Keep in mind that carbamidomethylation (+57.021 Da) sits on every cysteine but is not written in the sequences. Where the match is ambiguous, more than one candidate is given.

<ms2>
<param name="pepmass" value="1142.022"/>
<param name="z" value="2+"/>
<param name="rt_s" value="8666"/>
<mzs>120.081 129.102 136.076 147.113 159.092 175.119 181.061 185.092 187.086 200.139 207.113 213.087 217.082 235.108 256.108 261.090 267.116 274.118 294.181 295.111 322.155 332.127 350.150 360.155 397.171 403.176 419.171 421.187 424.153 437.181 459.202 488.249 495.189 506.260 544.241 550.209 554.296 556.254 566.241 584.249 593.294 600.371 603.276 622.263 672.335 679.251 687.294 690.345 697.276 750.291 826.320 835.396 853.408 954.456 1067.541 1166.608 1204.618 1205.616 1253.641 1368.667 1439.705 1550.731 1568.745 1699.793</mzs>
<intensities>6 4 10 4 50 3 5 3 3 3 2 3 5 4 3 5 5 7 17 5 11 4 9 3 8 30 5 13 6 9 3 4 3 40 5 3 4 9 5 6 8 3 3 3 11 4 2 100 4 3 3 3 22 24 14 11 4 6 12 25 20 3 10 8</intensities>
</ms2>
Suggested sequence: FSWYMEAN[+0.9840]SVITYPSPDFK - confident
Elemental formula: C108H147N21O32S
Intensity explained: 91%
Residues whose order the peaks leave open: F1-S2, P16-D17
Fragment ions: 147.113 y1; 294.181 y2; 506.260 y4; 593.294 y5; 690.345 y6; 853.408 y7; 954.456 y8; 1067.541 y9; 1166.608 y10; 1253.641 y11; 1368.667 y12; 1439.705 y13; 1568.745 y14; 1699.793 y15; 235.108 b2; 421.187 b3; 584.249 b4; 129.102 y1-H2O; 488.249 y4-H2O; 672.335 y6-H2O; 835.396 y7-H2O; 1550.731 y14-H2O; 403.176 b3-H2O; 566.241 b4-H2O; 697.276 b5-H2O; 826.320 b6-H2O; 207.113 a2; 556.254 a4; 185.092 int. PS; 213.087 int. PD; 256.108 int. SW-H2O; 261.090 int. ME; 267.116 int. YM-CO; 274.118 int. SW; 295.111 int. YM; 322.155 int. WY-CO; 332.127 int. MEA; 350.150 int. WY; 360.155 int. PDF; 397.171 int. PSPD; 419.171 int. SWY-H2O; 424.153 int. YME; 437.181 int. SWY; 495.189 int. YMEA; 544.241 int. PSPDF; 120.081 F immonium; 136.076 Y immonium; 159.092 W immonium

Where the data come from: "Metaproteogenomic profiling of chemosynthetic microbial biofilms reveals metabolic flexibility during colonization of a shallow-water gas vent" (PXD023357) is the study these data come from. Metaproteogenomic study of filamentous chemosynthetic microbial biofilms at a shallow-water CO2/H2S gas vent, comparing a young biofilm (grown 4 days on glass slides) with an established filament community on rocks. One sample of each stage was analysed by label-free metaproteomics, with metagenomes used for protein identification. Recorded for this sample: organism: microbial mat metagenome (Epsilon- and Gammaproteobacteria); material: filamentous microbial biofilm; setting: shallow-water marine gas vent, about 3 m depth; extract: total protein, Laemmli buffer and urea, in-gel trypsin digest; method: label-free nanoLC-MS/MS, C18, Q Exactive HF, data-dependent acquisition. Digestion: trypsin.